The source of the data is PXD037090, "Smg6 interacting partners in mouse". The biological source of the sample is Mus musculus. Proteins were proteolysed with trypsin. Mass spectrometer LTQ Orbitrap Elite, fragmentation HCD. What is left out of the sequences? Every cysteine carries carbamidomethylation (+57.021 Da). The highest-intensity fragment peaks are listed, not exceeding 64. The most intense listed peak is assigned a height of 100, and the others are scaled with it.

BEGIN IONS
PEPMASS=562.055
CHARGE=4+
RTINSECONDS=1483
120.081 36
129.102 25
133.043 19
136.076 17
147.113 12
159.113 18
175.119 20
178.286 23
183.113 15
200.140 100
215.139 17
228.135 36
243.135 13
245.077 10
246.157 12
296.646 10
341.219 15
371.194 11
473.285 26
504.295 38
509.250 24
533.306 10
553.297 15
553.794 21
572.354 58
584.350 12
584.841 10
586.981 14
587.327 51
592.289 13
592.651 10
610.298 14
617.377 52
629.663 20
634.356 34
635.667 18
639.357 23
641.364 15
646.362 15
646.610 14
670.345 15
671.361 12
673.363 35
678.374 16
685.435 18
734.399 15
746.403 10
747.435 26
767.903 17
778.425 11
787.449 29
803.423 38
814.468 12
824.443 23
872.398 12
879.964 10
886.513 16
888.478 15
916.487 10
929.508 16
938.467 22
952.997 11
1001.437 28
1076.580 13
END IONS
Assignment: NLIEQLEQDKGMVITETKR
Certainty: 0.99
Alternative assignments: nothing close
Modified residues: none | Molecular formula: C95H165N27O33S | Theoretical neutral mass: 2244.1784 Da | Bond coverage: 10 of 18 | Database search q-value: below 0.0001 | Source protein: Golgin subfamily A member 4 (Golga4, Q91VW5) | Residues: 373-391 | Species: Mus musculus | Residues whose order the peaks leave open: N1-L2, E7-Q8, D9-V13, E16-K18
Marked peaks: 175.119 (y1), 200.140 (a2), 228.135 (b2), 341.219 (b3), 371.194 (int IEQ), 533.306 (y4), 592.651 (y15+++), 634.356 (y5), 635.667 (y16+++), 639.357 (y11++), 673.363 (y17+++), 747.435 (y6), 767.903 (y13++), 824.443 (y14++), 879.964 (y15-NH3++), 888.478 (y15++), 952.997 (y16++)